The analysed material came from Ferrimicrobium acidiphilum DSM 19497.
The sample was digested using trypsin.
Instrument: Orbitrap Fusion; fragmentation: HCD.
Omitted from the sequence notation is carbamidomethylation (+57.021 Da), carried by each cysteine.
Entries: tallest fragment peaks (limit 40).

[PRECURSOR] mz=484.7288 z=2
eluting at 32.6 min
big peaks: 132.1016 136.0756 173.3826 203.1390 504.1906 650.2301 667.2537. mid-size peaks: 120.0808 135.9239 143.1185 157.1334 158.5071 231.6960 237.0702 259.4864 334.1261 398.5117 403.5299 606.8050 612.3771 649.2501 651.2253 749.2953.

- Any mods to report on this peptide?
  Nope.

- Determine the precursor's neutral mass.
  967.443 Da, which is the difference m/z − 1.00728 multiplied by 2.

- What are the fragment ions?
  b6 = 667.2537 | y2 = 203.1390 | y1 = 132.1016 | b6-NH3 = 650.2301 | imm(Y) = 136.0756 | b5 = 504.1906 | b7-NH3 = 749.2953 | b6-H2O = 649.2501

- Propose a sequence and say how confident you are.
  CSAANYVAL
Confidence in the match: 98%